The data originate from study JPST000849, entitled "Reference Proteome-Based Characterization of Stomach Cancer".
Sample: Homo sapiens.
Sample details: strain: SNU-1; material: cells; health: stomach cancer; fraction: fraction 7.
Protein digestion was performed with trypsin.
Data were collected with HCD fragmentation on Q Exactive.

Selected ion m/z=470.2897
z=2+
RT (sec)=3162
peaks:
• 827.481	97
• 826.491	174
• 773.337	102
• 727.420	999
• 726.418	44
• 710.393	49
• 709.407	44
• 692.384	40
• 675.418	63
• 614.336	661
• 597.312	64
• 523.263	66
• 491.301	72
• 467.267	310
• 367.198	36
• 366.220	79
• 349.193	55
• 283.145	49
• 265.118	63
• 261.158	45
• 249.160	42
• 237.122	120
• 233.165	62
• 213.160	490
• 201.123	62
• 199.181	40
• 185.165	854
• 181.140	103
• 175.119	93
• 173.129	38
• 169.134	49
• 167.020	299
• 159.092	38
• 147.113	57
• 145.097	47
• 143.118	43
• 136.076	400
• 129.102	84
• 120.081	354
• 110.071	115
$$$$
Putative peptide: IVIFTQGR(+6.02) (prob. 99%)
PTMs: a heavy SILAC label on R8; Molecular formula: C37[13C]6H72N12O11; Intensity explained: 67%; Bonds covered: 6 of 7; Protein match: Adenosine kinase (ADK, P55263); Organism: Homo sapiens; Measured neutral mass: 938.565 Da; Order not shown by the fragments: Q6-G7
Assignments:
120.08 → immonium F
181.14 → y1
185.17 → a2
213.16 → b2
233.17 → internal IF-28
261.16 → internal IF
349.19 → y3-17
366.22 → y3
467.27 → y4
597.31 → y5-17
614.34 → y5
709.41 → y6-18
710.39 → y6-17
727.42 → y6
826.49 → y7